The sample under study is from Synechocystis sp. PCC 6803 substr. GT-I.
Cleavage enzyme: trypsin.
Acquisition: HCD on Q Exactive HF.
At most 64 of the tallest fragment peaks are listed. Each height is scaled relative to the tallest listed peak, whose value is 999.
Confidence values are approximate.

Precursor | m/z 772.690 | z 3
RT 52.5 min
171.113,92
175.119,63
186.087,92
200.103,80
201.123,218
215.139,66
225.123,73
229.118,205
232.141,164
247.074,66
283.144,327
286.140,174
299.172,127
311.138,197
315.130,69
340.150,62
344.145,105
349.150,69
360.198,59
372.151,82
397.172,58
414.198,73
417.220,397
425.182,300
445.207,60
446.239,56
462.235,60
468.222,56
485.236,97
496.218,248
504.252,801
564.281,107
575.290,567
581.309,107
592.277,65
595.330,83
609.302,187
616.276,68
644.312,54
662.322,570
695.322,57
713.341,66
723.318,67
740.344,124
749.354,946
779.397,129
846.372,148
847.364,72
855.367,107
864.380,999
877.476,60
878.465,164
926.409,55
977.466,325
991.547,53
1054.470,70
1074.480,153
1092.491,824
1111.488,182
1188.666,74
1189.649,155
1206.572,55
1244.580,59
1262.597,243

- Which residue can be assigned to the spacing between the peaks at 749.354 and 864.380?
  Observed difference: 115.026. Matching residue: aspartate (D). Residue mass: 115.027.

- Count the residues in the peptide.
  22 amino acid residues.

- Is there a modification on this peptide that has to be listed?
  Modifications to report: none.

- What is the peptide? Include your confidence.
  FYNALMDAQGIDLDSSASGQGR [near certain]

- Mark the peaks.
  int GI 171.113 | y1 175.119 | int NA 186.087 | int AQ 200.103 | int ID-CO 201.123 | int ID 229.118 | y2 232.141 | int MD 247.074 | a2 283.144 | int GID 286.140 | int NAL 299.172 | b2 311.138 | int DAQ 315.130 | int DLD 344.145 | int YNA 349.150 | y3 360.198 | int DAQG 372.151 | int QGID 414.198 | y4 417.220 | b3 425.182 | int YNAL 462.235 | a4 468.222 | b4 496.218 | y5 504.252 | y6 575.290 | a5 581.309 | b5-NH3 592.277 | b5 609.302 | y7-H2O 644.312 | y7 662.322 | b6-NH3 723.318 | b6 740.344 | y8 749.354 | y9-H2O 846.372 | b7 855.367 | y9 864.380 | b8 926.409 | y10 977.466 | b9 1054.470 | y11-H2O 1074.480 | y11 1092.491 | b10 1111.488 | y13-H2O 1244.580 | y13 1262.597

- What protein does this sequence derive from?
  Sll0822 protein (sll0822, Q55432), residues 52 to 73.

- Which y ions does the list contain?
  y1, y2, y3, y4, y5, y6, y7, y8, y9, y10, y11 and y13.

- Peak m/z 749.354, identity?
  m/z 749.354 is assigned as y8, that is, the last 8 residues (SSASGQGR), charge 1+.